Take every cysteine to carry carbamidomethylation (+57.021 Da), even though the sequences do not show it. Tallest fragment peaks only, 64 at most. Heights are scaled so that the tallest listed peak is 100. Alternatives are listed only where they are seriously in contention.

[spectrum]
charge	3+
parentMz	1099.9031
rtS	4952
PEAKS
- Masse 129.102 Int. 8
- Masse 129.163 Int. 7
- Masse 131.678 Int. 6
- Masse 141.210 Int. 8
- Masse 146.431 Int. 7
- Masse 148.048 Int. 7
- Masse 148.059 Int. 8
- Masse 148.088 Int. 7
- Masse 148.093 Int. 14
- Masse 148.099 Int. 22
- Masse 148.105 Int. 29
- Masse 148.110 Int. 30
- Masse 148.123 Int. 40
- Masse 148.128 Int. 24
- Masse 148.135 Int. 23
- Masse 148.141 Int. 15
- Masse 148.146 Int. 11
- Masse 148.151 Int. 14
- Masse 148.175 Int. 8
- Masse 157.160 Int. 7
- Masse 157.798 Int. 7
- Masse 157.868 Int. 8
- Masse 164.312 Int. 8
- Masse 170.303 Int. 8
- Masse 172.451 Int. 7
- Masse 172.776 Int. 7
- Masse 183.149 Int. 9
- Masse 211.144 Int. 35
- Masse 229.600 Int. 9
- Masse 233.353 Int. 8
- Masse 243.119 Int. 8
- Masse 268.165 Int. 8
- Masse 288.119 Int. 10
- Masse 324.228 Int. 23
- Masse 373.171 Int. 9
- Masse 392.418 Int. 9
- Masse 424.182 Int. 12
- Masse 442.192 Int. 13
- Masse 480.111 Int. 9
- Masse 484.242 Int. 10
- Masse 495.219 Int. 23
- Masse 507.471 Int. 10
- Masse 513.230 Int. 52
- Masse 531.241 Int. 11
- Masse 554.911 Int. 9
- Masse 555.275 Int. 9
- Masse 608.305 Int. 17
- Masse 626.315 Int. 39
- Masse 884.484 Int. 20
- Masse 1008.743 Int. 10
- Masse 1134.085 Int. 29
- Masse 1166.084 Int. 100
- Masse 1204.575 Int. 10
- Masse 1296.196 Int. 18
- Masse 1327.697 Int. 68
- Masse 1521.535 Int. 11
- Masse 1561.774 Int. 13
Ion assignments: 884.484: y7, 1166.084: y21++, 1327.697: y24++, 373.171: b4, 531.241: b6, 129.102: y1-H2O, 1134.085: y21-CH4SO++, 513.230: b6-H2O, 626.315: b7-H2O, 268.165: int IPG, 288.119: int TEG, 324.228: int IPL
Assignment: AATEGTIPLIPGISTVSELM(+15.99)LGMDYGLKEFK
Reliability: speculative
Alternative assignments: AATEGTIPLIPGISTVSELMLGM(+15.99)DYGLKEFK [speculative]
Observed mass: 3296.687 Da

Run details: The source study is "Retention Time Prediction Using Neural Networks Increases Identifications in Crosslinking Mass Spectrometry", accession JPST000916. Sampled organism(s): Escherichia coli. The sample: material: Fanconi anaemia monoubiquitin ligase complex; extract: SCX fractionation; fraction: SCX 25 to 28. Enzyme: trypsin. The instrument used was Q Exactive.